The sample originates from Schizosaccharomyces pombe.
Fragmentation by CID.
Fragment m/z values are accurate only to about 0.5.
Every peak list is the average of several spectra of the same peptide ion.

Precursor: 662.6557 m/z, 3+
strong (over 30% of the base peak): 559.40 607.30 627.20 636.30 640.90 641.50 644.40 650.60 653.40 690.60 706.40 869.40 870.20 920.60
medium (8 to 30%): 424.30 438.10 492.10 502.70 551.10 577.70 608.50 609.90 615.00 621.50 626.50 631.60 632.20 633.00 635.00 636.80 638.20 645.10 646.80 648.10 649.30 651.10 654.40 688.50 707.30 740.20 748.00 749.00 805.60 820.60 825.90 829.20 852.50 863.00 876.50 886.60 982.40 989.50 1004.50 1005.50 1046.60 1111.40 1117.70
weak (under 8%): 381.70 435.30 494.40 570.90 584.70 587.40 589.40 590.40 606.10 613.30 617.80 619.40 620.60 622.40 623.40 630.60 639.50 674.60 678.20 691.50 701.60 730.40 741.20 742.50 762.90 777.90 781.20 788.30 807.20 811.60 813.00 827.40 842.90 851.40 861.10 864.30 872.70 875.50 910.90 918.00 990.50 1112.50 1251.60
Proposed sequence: KFM[Oxidation]QNPLEIYVDDETK 99%
PTMs: oxidation on M3 | Chemical formula: C88H136N20O30S | Theoretical neutral mass: 1984.9452 Da | Explained intensity: 40% | Bond coverage: 9 of 15 | Source protein: ATP-dependent RNA helicase uap56 (uap56, O13792) | Taxon: Schizosaccharomyces pombe
Fragment ions:
640.90 b10²⁺
559.40 b9²⁺
869.40 y7
706.40 y6
607.30 y5
920.60 b15²⁺
690.60 b11²⁺
502.70 b8²⁺
748.00 b12²⁺
1004.50 b8
492.10 y4 or y8²⁺
982.40 y8
707.30 y6 isotope
1111.40 y9
805.60 b13²⁺
1005.50 b8 isotope
1117.70 b9
851.40 y7-H2O
381.70 b6²⁺
875.50 b7
1112.50 y9 isotope